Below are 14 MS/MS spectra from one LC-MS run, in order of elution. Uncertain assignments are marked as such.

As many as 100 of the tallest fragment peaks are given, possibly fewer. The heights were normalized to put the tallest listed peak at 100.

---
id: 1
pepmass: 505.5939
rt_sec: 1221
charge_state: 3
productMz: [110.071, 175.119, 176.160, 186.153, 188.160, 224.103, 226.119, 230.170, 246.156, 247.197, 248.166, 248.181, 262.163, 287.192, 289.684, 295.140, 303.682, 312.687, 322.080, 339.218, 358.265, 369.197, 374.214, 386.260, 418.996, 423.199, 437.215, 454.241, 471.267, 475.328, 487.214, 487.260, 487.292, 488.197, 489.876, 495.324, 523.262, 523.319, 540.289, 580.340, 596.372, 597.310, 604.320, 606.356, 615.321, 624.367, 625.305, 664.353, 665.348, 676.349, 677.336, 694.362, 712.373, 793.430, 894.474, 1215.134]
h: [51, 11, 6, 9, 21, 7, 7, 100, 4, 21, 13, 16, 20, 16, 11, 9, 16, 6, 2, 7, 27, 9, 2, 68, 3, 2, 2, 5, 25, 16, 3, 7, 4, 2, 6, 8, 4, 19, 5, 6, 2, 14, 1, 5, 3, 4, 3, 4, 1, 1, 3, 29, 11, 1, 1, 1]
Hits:
1) [TMT6plex]-GVHTVPGS[Phospho]PQAR (confidence 0.99)
Elemental formula: C59[13C]4H105N19[15N]O21P
Error: -0.4 ppm
Neutral mass: 1513.760 Da
Matched peaks: 110.071 [imm(H)] | 175.119 [y1] | 226.119 [int(PQ)] | 230.170 [whole tag] | 246.156 [y2] | 262.163 [b3 2+] | 287.192 [b1] | 303.682 [b4-H2O 2+] | 312.687 [b4 2+] | 322.080 [int(PGS[Phospho])] | 358.265 [a2] | 374.214 [y3] | 386.260 [b2] | 454.241 [y4-NH3] | 471.267 [y4] | 495.324 [a3] | 523.319 [b3] | 540.289 [y5-H3PO4] | 596.372 [a4] | 597.310 [y6-H3PO4] | 606.356 [b4-H2O] | 624.367 [b4] | 694.362 [y7-H3PO4] | 793.430 [y8-H3PO4] | 894.474 [y9-H3PO4]

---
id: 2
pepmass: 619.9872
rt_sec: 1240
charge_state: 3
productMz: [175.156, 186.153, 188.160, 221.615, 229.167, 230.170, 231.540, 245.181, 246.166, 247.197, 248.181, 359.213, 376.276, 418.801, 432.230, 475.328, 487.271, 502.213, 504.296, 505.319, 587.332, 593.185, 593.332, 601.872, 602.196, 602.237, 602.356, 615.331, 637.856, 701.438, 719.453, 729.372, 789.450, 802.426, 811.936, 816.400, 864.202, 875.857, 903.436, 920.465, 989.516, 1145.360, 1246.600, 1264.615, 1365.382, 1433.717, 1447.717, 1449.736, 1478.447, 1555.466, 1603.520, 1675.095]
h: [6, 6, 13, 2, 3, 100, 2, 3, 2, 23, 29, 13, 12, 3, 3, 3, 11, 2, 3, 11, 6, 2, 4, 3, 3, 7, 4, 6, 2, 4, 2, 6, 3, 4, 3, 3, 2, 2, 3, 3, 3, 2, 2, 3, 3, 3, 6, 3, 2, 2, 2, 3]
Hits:
1) [TMT6plex]-EQQNSS[Phospho]RTLEK[TMT6plex] (confidence 0.50)
2) [TMT6plex]-EQQNSSRT[Phospho]LEK[TMT6plex] (confidence 0.40)
The peaks do not settle the modification site.
Neutral mass: 1856.940 Da
Matched peaks (best match): 230.170 [whole tag] | 359.213 [b1] | 376.276 [y1] | 487.271 [b2] | 505.319 [y2] | 587.332 [precursor-H3PO4 3+] | 615.331 [b3] | 701.438 [y4-H2O] | 719.453 [y4] | 729.372 [b4] | 816.400 [b5]

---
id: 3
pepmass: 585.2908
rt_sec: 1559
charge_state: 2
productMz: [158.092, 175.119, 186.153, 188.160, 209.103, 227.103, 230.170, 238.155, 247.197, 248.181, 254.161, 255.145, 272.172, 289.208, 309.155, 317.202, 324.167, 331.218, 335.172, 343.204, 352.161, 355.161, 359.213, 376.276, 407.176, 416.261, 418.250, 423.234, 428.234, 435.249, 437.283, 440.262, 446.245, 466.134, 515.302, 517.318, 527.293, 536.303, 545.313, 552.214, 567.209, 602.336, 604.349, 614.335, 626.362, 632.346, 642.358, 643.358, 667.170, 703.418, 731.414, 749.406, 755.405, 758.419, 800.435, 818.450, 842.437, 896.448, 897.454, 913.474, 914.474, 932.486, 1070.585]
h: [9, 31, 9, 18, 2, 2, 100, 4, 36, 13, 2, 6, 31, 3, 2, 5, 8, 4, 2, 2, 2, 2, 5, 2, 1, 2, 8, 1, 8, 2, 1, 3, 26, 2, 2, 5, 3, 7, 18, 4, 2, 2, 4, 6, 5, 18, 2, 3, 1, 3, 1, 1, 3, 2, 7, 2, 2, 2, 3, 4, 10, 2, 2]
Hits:
1) [TMT6plex]-SEVSVS[Phospho]PR (confidence 0.99)
Elemental formula: C43[13C]4H82N12[15N]O19P
Error: -1.8 ppm
Neutral mass: 1168.567 Da
Matched peaks: 158.092 [y1-NH3] | 175.119 [y1] | 230.170 [whole tag] | 254.161 [y2-H2O] | 255.145 [y2-NH3] | 272.172 [y2] | 289.208 [a1] | 317.202 [b1] | 418.250 [a2] | 428.234 [b2-H2O] | 440.262 [y4-H3PO4] | 446.245 [b2] | 517.318 [a3] | 536.303 [precursor-H3PO4 2+] | 545.313 [b3] | 604.349 [a4] | 614.335 [b4-H2O] | 626.362 [y6-H3PO4] | 632.346 [b4] | 703.418 [a5] | 731.414 [b5] | 755.405 [y7-H3PO4] | 800.435 [b6-H3PO4]

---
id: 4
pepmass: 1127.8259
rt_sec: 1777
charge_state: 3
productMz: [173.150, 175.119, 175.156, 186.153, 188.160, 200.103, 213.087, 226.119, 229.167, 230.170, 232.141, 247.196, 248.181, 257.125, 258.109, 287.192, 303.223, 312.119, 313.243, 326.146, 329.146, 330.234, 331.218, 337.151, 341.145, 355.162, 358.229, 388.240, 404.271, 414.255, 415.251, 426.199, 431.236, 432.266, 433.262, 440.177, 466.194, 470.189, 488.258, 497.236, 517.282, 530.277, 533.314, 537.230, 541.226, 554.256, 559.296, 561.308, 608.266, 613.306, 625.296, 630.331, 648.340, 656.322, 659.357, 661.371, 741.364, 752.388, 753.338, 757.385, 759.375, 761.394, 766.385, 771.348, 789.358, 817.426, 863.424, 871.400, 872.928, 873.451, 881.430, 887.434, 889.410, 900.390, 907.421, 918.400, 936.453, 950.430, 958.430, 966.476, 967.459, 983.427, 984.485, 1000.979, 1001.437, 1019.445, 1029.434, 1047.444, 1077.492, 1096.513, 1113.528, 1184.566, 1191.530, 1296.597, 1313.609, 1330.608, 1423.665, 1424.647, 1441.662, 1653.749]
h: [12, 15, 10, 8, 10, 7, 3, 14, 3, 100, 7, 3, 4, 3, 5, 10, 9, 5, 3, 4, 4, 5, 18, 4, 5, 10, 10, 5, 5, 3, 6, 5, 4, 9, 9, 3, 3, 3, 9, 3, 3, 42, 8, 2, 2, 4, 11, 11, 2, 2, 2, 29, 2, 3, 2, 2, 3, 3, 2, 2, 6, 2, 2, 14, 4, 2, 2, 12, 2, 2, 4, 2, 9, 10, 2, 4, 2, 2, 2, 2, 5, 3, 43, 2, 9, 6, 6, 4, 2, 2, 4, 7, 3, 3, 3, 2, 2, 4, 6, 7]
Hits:
1) [TMT6plex]-TTESGSDS[Phospho]ES[Phospho]K[TMT6plex]PDQEAEPQEAAGAQGR via the M+1 peak (confidence 0.75)
2) [TMT6plex]-TTESGS[Phospho]DSES[Phospho]K[TMT6plex]PDQEAEPQEAAGAQGR via the M+1 peak (confidence 0.10)
3) [TMT6plex]-TTESGS[Phospho]DS[Phospho]ESK[TMT6plex]PDQEAEPQEAAGAQGR via the M+1 peak (confidence 0.10)
The peaks do not settle the modification site.
Neutral mass: 3380.456 Da (M+1 peak)
Matched peaks (best match): 175.119 [y1] | 200.103 [int(AAG)] | 230.170 [whole tag] | 232.141 [y2] | 257.125 [int(GAQ)] | 303.223 [a1] | 329.146 [int(QEA)] | 331.218 [b1] | 337.151 [int(EPQ-H2O)] | 341.145 [int(PDQ)] | 355.162 [int(EPQ)] | 404.271 [a2] | 414.255 [b2-H2O] | 426.199 [int(AEPQ)] | 431.236 [y4] | 432.266 [b2] | 470.189 [int(PDQE)] | 488.258 [y5] | 497.236 [int(PQEAA)] | 533.314 [a3] | 541.226 [int(PDQEA)] | 554.256 [int(PQEAAG)] | 559.296 [y6] | 561.308 [b3] | 613.306 [y7-NH3] | 630.331 [y7] | 648.340 [b4] | 741.364 [y8-H2O] | 759.375 [y8] | 887.434 [y9] | 889.410 [b7-H2O] | 907.421 [b7] | 966.476 [y10-H2O] | 967.459 [y10-NH3] | 984.485 [y10] | 1113.528 [y11] | 1184.566 [y12] | 1313.609 [y13] | 1423.665 [y14-H2O] | 1424.647 [y14-NH3] | 1441.662 [y14] | 1653.749 [y16]

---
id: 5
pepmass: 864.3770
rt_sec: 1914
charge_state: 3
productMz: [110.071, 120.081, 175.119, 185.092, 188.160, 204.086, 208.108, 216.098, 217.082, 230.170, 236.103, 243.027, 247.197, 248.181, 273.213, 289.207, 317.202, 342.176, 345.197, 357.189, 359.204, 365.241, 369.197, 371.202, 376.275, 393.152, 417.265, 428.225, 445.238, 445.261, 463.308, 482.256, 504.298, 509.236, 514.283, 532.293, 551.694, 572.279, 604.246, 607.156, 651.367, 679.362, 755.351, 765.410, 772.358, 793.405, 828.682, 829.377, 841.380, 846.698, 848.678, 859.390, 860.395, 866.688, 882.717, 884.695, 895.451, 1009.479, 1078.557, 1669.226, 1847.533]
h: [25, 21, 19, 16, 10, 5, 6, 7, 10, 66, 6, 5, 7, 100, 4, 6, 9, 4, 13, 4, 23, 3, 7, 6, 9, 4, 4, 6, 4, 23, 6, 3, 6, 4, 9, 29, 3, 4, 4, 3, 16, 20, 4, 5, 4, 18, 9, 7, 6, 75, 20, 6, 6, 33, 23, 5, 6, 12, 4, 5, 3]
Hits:
1) [TMT6plex]-SQSFNTDTTTSGISSM[Oxidation]SSS[Phospho]PSR via the M+1 peak (confidence 0.75)
Neutral mass: 2590.109 Da (M+1 peak)
Matched peaks: 120.081 [imm(F)] | 175.119 [y1] | 230.170 [whole tag] | 289.207 [a1] | 317.202 [b1] | 342.176 [y3-NH3] | 359.204 [y3] | 417.265 [a2] | 428.225 [y4-H3PO4] | 445.261 [b2] | 504.298 [a3] | 514.283 [b3-H2O] | 532.293 [b3] | 651.367 [a4] | 679.362 [b4] | 765.410 [a5] | 793.405 [b5] | 1009.479 [b7]

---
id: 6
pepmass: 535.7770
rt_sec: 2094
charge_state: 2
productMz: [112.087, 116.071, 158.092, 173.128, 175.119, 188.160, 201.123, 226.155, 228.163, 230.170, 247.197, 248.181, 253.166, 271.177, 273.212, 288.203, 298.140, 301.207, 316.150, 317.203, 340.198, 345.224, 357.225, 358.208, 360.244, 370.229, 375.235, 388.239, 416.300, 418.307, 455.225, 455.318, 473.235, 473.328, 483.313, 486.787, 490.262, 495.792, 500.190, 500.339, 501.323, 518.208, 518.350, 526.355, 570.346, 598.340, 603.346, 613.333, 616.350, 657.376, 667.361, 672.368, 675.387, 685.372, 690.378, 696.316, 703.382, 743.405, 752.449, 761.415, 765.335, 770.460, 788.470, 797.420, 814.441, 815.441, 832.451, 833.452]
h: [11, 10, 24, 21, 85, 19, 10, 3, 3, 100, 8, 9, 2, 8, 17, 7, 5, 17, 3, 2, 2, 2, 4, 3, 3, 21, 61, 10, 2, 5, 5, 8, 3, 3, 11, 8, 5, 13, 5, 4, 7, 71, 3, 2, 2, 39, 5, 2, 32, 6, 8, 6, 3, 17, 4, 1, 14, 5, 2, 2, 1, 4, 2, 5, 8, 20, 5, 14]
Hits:
1) [TMT6plex]-AS[Phospho]LDSLR (confidence 0.95)
Elemental formula: C39[13C]4H77N11[15N]O17P
Error: +2.1 ppm
Neutral mass: 1069.539 Da
Matched peaks: 112.087 [imm(R-NH3)] | 158.092 [y1-NH3] | 173.128 [int(SL-CO)] | 175.119 [y1] | 201.123 [int(SL)] | 230.170 [whole tag] | 271.177 [y2-NH3] | 273.212 [a1] | 288.203 [y2] | 298.140 [int(LDS-H2O)] | 301.207 [b1] | 316.150 [int(LDS)] | 357.225 [y3-H2O] | 358.208 [y3-NH3] | 370.229 [b2-H3PO4] | 375.235 [y3] | 473.235 [y4-NH3] | 483.313 [b3-H3PO4] | 486.787 [precursor-H3PO4 2+] | 490.262 [y4] | 598.340 [b4-H3PO4] | 603.346 [y5] | 672.368 [y6-H3PO4] | 685.372 [b5-H3PO4] | 696.316 [b4] | 765.335 [b5-H2O]

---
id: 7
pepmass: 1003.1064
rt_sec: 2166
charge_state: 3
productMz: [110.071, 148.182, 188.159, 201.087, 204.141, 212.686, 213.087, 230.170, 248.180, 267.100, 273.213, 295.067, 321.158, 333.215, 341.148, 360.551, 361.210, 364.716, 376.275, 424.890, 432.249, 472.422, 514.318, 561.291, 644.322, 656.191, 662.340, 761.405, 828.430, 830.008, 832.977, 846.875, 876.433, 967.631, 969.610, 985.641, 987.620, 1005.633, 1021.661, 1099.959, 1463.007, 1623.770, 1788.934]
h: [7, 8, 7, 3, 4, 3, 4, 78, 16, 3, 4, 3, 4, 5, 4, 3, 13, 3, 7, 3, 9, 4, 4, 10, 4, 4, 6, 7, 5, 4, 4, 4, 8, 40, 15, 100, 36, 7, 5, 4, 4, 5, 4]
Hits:
1) [TMT6plex]-MAETVDT[Phospho]S[Phospho]EM[Oxidation]VN[Deamidated]GATEQRTSSK[TMT6plex] (confidence 0.35)
2) [TMT6plex]-MAETVDTS[Phospho]EM[Oxidation]VNGATEQRTSS[Phospho]K[TMT6plex] via the M+1 peak (confidence 0.05)
3) [TMT6plex]-MAETVDT[Phospho]SEM[Oxidation]VNGATEQRTSS[Phospho]K[TMT6plex] via the M+1 peak (confidence 0.05)
Neutral mass: 3006.297 Da
Matched peaks (best match): 230.170 [whole tag] | 333.215 [a1] | 361.210 [b1] | 376.275 [y1] | 432.249 [b2] | 561.291 [b3] | 644.322 [b4-H2O] | 662.340 [b4] | 761.405 [b5] | 876.433 [b6]

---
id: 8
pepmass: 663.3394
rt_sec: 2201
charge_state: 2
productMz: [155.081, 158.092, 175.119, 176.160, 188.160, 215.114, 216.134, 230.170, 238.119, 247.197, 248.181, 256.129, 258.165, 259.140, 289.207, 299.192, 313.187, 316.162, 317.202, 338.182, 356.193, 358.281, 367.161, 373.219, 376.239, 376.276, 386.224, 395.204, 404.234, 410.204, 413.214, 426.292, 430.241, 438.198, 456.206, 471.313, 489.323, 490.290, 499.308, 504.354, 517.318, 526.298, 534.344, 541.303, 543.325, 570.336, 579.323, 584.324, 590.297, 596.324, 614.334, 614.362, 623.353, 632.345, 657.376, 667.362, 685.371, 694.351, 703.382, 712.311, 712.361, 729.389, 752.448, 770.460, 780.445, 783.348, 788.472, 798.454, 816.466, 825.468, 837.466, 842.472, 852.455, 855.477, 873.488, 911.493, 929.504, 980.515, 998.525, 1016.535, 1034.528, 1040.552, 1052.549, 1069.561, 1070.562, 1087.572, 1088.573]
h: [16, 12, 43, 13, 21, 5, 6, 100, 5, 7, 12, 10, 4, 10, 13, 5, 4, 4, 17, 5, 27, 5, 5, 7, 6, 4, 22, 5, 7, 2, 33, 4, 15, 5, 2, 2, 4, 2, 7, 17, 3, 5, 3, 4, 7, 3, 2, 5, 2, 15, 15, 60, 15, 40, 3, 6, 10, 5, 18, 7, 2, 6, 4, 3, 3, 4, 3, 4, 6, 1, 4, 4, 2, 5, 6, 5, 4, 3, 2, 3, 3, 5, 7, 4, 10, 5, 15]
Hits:
1) [TMT6plex]-SS[Phospho]LDALGPTR (confidence 0.85)
2) [TMT6plex]-S[Phospho]SLDALGPTR (confidence 0.15)
The peaks do not settle the modification site.
Elemental formula: C50[13C]4H94N14[15N]O21P
Error: +3.9 ppm
Neutral mass: 1324.664 Da
Matched peaks (best match): 155.081 [int(GP)] | 158.092 [y1-NH3] | 175.119 [y1] | 230.170 [whole tag] | 238.119 [int(GPT-H2O)] | 256.129 [int(GPT)] | 259.140 [y2-NH3] | 289.207 [a1] | 317.202 [b1] | 356.193 [y3-NH3] | 373.219 [y3] | 386.224 [b2-H3PO4] | 413.214 [y4-NH3] | 430.241 [y4] | 456.206 [a2] | 499.308 [b3-H3PO4] | 526.298 [y5-NH3] | 543.325 [y5] | 614.334 [b4-H3PO4] | 614.362 [y6] | 685.371 [b5-H3PO4] | 712.311 [b4] | 712.361 [y7-NH3] | 729.389 [y7] | 783.348 [b5] | 798.454 [b6-H3PO4] | 842.472 [y8] | 855.477 [b7-H3PO4] | 911.493 [y9-H3PO4]

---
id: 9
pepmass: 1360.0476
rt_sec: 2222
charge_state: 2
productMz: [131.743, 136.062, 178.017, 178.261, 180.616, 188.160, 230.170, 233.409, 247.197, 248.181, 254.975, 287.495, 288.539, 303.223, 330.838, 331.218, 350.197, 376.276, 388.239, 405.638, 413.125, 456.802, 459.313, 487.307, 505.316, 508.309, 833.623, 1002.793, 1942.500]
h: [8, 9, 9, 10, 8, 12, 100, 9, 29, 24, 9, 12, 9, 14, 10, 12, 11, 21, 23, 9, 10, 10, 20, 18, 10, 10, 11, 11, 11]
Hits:
1) [TMT6plex]-TGVTS[Phospho]TSDS[Phospho]EEEGDDQEGEK[TMT6plex] via the M+1 peak (confidence 0.15)
2) [TMT6plex]-TGVTS[Phospho]TS[Phospho]DSEEEGDDQEGEK[TMT6plex] via the M+1 peak (confidence 0.10)
3) [TMT6plex]-TGVTSTS[Phospho]DS[Phospho]EEEGDDQEGEK[TMT6plex] via the M+1 peak (confidence 0.10)
4) [TMT6plex]-TGVT[Phospho]STSDS[Phospho]EEEGDDQEGEK[TMT6plex] via the M+1 peak (confidence 0.10)
The peaks do not settle the modification site.
Neutral mass: 2718.081 Da (M+1 peak)
Matched peaks (best match): 230.170 [whole tag] | 303.223 [a1] | 331.218 [b1] | 376.276 [y1] | 388.239 [b2] | 459.313 [a3] | 487.307 [b3] | 505.316 [y2]

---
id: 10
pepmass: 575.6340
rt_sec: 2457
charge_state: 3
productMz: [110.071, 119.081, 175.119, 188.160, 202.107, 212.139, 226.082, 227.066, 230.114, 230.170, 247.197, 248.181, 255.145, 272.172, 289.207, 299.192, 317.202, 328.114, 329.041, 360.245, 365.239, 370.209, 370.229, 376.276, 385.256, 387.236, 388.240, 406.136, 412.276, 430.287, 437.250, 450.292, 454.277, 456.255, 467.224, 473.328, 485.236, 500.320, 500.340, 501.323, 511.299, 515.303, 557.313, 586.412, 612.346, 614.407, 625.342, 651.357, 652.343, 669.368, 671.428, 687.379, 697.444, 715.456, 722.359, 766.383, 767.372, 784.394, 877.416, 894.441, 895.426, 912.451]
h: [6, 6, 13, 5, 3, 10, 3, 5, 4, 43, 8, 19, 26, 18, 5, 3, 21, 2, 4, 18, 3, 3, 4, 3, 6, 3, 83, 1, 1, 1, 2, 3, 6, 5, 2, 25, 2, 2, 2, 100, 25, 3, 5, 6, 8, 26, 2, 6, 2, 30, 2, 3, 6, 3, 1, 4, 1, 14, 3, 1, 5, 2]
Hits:
1) [TMT6plex]-SALLTQN[Deamidated]GT[Phospho]GSLPR (confidence 0.65)
2) [TMT6plex]-SALLTQNGTGS[Phospho]LPR via the M+1 peak (confidence 0.25)
Neutral mass: 1723.880 Da
Matched peaks (best match): 175.119 [y1] | 230.114 [int(TQ)] | 230.170 [whole tag] | 255.145 [y2-NH3] | 272.172 [y2] | 289.207 [a1] | 317.202 [b1] | 360.245 [a2] | 370.229 [b2-H2O] | 385.256 [y3] | 388.240 [b2] | 454.277 [y4-H2O] | 473.328 [a3] | 501.323 [b3] | 511.299 [y5-H2O] | 586.412 [a4] | 612.346 [y6-H3PO4] | 614.407 [b4] | 669.368 [y7-H3PO4] | 697.444 [b5-H2O] | 715.456 [b5] | 784.394 [y8-H3PO4] | 912.451 [y9-H3PO4]

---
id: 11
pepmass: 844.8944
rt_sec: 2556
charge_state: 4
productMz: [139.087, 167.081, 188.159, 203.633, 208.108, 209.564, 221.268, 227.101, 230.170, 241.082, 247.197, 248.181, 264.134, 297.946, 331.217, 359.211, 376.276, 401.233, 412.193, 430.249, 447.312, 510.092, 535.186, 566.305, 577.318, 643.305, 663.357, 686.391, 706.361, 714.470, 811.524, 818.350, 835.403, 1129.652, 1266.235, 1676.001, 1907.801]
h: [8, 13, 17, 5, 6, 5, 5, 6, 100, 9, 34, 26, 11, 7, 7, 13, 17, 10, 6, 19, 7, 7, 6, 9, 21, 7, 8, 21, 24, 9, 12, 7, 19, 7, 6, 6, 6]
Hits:
1) [TMT6plex]-EAFEEM[Oxidation]EGTS[Phospho]PSSPPPSGVRS[Phospho]PPGLAK[TMT6plex] via the M+1 peak (confidence 0.20)
2) [TMT6plex]-EAFEEM[Oxidation]EGTSPSS[Phospho]PPPSGVRS[Phospho]PPGLAK[TMT6plex] via the M+1 peak (confidence 0.15)
3) [TMT6plex]-EAFEEM[Oxidation]EGTS[Phospho]PSS[Phospho]PPPSGVRSPPGLAK[TMT6plex] via the M+1 peak (confidence 0.15)
The peaks do not settle the modification site.
Neutral mass: 3375.548 Da (M+1 peak)
Matched peaks (best match): 230.170 [whole tag] | 331.217 [a1] | 359.211 [b1] | 376.276 [y1] | 430.249 [b2] | 447.312 [y2] | 577.318 [b3] | 706.361 [b4] | 714.470 [y5] | 811.524 [y6] | 835.403 [b5]

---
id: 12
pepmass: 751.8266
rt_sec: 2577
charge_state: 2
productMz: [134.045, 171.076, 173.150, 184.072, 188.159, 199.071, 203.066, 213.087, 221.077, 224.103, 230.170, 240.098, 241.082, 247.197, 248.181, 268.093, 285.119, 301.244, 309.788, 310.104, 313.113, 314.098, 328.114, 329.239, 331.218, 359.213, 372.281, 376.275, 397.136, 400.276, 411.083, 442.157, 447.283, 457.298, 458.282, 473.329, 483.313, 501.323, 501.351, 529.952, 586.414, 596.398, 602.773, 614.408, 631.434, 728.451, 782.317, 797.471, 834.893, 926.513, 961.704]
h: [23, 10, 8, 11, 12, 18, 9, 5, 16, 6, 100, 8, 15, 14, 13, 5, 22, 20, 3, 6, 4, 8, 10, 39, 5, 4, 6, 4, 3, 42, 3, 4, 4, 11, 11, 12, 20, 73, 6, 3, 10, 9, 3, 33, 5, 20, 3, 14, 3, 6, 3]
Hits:
1) [TMT6plex]-VATLNS[Phospho]EEESD (confidence 0.98)
Elemental formula: C55[13C]4H97N13[15N]O29P
Error: -0.1 ppm
Neutral mass: 1501.639 Da
Matched peaks: 134.045 [y1] | 203.066 [y2-H2O] | 221.077 [y2] | 230.170 [whole tag] | 301.244 [a1] | 329.239 [b1] | 372.281 [a2] | 400.276 [b2] | 473.329 [a3] | 483.313 [b3-H2O] | 501.323 [b3] | 586.414 [a4] | 596.398 [b4-H2O] | 614.408 [b4] | 728.451 [b5] | 797.471 [b6-H3PO4] | 926.513 [b7-H3PO4]

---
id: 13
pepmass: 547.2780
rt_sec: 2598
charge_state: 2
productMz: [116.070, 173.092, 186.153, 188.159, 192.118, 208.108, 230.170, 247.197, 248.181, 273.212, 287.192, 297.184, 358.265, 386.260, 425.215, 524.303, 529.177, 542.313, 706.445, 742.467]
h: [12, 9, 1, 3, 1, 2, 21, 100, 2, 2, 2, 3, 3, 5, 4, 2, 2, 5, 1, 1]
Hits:
1) [TMT6plex]-GVSS[Phospho]PIAGP (confidence 0.85)
2) [TMT6plex]-GVS[Phospho]SPIAGP (confidence 0.15)
The peaks do not settle the modification site.
Elemental formula: C42[13C]4H78N10[15N]O17P
Error: -0.4 ppm
Neutral mass: 1092.541 Da
Matched peaks (best match): 116.070 [y1] | 173.092 [y2] | 230.170 [whole tag] | 287.192 [b1] | 358.265 [a2] | 386.260 [b2] | 542.313 [b4-H3PO4]

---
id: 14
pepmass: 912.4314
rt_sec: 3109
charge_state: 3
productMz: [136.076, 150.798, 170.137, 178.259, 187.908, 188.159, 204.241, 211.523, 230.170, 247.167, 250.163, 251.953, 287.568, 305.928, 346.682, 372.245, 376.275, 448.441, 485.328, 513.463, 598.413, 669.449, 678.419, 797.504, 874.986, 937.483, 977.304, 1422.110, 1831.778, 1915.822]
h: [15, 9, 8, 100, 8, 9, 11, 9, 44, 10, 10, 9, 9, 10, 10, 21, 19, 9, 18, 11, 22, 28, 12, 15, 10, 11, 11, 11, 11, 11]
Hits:
1) [TMT6plex]-AALLAQY[Phospho]ADVTDEEDEADEK[TMT6plex] via the M+1 peak (confidence 0.75)
2) [TMT6plex]-AALLAQYADVT[Phospho]DEEDEADEK[TMT6plex] via the M+1 peak (confidence 0.10)
The peaks do not settle the modification site.
Neutral mass: 2734.272 Da (M+1 peak)
Matched peaks (best match): 136.076 [imm(Y)] | 230.170 [whole tag] | 372.245 [b2] | 376.275 [y1] | 485.328 [b3] | 598.413 [b4] | 669.449 [b5] | 797.504 [b6]

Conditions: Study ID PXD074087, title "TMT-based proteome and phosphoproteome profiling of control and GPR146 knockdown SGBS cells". Organism(s): Homo sapiens. Recorded for this sample: strain: SGBS; material: preadipocyte cells; extract: TiO2-enriched phosphopeptides; multiplexed conditions: control and GPR146 knockdown, 3 replicates each. Proteins were proteolysed with trypsin. The mass spectrometer used was Orbitrap Fusion Lumos, with HCD as the fragmentation method.